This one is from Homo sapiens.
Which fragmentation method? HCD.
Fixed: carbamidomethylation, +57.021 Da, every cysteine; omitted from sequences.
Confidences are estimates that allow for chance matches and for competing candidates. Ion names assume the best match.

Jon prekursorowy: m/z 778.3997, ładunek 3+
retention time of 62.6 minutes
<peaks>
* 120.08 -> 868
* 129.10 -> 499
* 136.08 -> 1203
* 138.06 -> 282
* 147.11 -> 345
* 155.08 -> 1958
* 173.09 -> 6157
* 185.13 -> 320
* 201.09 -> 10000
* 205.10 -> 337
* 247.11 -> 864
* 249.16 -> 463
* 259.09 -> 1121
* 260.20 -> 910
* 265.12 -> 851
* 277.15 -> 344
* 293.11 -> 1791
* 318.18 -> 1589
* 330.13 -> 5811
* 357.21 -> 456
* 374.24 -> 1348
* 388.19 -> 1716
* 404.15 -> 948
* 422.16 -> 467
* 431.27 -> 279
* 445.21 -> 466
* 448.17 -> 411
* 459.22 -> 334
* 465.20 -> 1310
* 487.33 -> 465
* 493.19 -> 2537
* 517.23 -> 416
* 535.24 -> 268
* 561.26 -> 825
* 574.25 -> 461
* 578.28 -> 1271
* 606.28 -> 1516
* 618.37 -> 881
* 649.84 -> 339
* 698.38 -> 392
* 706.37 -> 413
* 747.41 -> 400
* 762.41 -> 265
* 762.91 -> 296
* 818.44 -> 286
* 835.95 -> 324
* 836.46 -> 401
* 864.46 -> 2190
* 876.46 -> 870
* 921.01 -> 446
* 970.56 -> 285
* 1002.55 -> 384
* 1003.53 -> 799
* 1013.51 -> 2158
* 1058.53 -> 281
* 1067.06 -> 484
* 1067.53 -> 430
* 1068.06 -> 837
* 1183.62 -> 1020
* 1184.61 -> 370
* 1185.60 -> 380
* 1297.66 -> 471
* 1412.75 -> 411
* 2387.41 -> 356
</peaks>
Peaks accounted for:
120.08: immonium F
129.10: y1-H2O
136.08: immonium Y
147.11: y1
173.09: a2
201.09: b2
205.10: int GF
249.16: int YL-CO
259.09: int EE
260.20: y2
265.12: int EY-CO
277.15: int YL
293.11: int EY
318.18: int LGF
330.13: b3
357.21: y3-NH3
374.24: y3
404.15: int EEY-H2O
422.16: int EEY
465.20: a4
487.33: y4
493.19: b4
535.24: int EEYL
578.28: a5
606.28: b5
618.37: y5
747.41: y6
762.41: y13²⁺
835.95: y14²⁺
836.46: y14²⁺ 13C
864.46: y15²⁺
876.46: y7
921.01: y16²⁺
1002.55: y17²⁺
1013.51: y8
1058.53: y18-NH3²⁺
1067.06: y18²⁺
1183.62: y10
1297.66: y11
First choice: AEEYLGFILNGLHEEMLNLK
Confidence in the match: almost certain
PTMs: none; Formula: C106H165N25O32S; Calculated mass: 2332.1773 Da; Mass error: -0.0 ppm; Bond coverage: 16 of 19; Source protein: Ubiquitin carboxyl-terminal hydrolase 10 (USP10, Q14694); Protein positions: 524-543; Species: Homo sapiens